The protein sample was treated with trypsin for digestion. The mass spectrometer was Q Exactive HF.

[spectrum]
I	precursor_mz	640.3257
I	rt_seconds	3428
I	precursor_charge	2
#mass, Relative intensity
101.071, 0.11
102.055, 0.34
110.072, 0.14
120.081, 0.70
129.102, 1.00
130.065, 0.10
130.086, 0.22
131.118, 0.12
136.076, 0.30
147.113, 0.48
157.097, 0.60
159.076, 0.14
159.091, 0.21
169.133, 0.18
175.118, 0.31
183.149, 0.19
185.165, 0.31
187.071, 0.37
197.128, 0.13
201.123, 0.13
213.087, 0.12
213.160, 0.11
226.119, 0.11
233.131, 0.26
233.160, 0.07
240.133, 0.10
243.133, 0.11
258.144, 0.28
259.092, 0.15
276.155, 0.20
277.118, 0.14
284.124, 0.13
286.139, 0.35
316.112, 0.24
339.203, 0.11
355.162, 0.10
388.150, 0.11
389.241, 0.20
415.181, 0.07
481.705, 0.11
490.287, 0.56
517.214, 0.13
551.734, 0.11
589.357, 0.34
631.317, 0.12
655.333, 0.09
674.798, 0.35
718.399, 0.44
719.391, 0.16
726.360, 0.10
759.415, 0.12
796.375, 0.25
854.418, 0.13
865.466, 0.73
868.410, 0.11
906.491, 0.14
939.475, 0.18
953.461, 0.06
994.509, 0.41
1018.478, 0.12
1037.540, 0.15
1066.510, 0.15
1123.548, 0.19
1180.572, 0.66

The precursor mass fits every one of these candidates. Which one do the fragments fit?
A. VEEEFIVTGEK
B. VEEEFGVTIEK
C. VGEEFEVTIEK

Pick C, VGEEFEVTIEK.

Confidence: firm, 99%
Fragment annotation:
102.06	Imm-E
120.08	Imm-F
129.10	a2
130.09	y1-NH3
147.11	y1
157.10	b2
159.08	GE-CO internal
187.07	GE internal
201.12	VT internal
243.13	IE internal
258.14	a3
259.09	EE internal
276.16	y2
277.12	EF internal
286.14	b3
316.11	GEE internal
389.24	y3
415.18	b4
490.29	y4
589.36	y5
631.32	prec-H2O++
718.40	y6
865.47	y7
994.51	y8
1123.55	y9
1180.57	y10